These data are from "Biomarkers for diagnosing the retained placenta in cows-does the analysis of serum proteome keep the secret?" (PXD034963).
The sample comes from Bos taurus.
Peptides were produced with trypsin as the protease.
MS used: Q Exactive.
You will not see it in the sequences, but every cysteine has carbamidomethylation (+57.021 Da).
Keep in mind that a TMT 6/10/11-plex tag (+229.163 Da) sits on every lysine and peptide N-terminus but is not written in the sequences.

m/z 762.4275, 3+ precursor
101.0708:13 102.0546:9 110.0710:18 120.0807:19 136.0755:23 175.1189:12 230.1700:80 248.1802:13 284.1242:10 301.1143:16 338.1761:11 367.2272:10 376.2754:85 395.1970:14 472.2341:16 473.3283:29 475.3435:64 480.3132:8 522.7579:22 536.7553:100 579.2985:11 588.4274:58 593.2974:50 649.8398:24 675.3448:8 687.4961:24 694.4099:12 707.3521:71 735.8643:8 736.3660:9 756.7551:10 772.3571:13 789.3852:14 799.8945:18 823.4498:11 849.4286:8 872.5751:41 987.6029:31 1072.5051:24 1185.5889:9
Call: RCENPGELLN[+0.9840]GQVIVK, 99%
Theoretical neutral mass: 2284.2615 Da
Mass error: -0.4 ppm
Explained intensity: 82%
Backbone bonds with an ion: 12 of 15
Protein match: C4b-binding protein alpha chain (C4BPA, Q28065)
What each peak is:
101.0708 13 imm Q
102.0546 9 imm E
110.0710 18 n/a
120.0807 19 n/a
136.0755 23 n/a
175.1189 12 n/a
230.1700 80 cleaved tag
248.1802 13 n/a
284.1242 10 internal PGE
301.1143 16 internal N[+0.9840]GQ
338.1761 11 b3^2
367.2272 10 n/a
376.2754 85 y1
395.1970 14 b4^2
472.2341 16 b6^2
473.3283 29 n/a
475.3435 64 y2
480.3132 8 n/a
522.7579 22 n/a
536.7553 100 b7^2
579.2985 11 n/a
588.4274 58 y3
593.2974 50 b8^2
649.8398 24 b9^2
675.3448 8 b3
687.4961 24 y4
694.4099 12 n/a
707.3521 71 b10^2
735.8643 8 b11^2
736.3660 9 b11^2 M+1
756.7551 10 p-NH3^3
772.3571 13 b4-NH3
789.3852 14 b4
799.8945 18 b12^2
823.4498 11 n/a
849.4286 8 b13^2
872.5751 41 y6
987.6029 31 y7
1072.5051 24 b7
1185.5889 9 b8